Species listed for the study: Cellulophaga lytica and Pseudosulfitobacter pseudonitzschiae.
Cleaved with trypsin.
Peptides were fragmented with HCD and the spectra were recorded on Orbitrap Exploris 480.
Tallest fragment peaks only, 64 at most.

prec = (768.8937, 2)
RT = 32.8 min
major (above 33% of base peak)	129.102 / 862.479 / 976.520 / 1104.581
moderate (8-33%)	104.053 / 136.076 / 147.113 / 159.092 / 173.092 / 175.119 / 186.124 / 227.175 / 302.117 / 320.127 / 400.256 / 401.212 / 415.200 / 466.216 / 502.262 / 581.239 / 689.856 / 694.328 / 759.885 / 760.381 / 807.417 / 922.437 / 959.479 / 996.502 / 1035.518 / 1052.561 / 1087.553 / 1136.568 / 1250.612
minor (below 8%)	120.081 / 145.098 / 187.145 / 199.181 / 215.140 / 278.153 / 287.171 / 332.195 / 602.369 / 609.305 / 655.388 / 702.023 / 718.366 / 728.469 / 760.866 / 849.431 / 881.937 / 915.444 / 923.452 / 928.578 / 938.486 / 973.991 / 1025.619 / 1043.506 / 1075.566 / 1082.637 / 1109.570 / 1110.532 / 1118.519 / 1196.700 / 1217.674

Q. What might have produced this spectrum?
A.
#1 TGKNTIDLIDGMMK (0.99)

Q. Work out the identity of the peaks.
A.
  147.113 y1+ +K
  278.153 y2+ +M
  466.216 y4+ +GM
  581.239 y5+ +D
  694.328 y6+ +I
  807.417 y7+ +L
  922.437 y8+ +D
  1035.518 y9+ +I
  1136.568 y10+ +T
  1250.612 y11+ +N
  689.856 y12++ +K
  718.366 y13++ +G
  287.171 b3+ +TGK
  401.212 b4+ +N
  502.262 b5+ +T
  129.102 y1-H2O+
  759.885 precursor-H2O++
  760.381 precursor-NH3++
  104.053 imm M

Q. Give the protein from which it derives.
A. Lipoprotein (Celly_0023, F0RFB6, Cellulophaga lytica), residues 185 to 198.

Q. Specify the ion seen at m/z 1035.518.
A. m/z 1035.518 is assigned as y9+, that is, the last 9 residues (IDLIDGMMK), charge 1+.

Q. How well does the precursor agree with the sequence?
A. Against the calculated m/z of 768.8917, the error is +2.7 ppm.

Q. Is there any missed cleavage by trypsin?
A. Number missed: 1, directly after K3.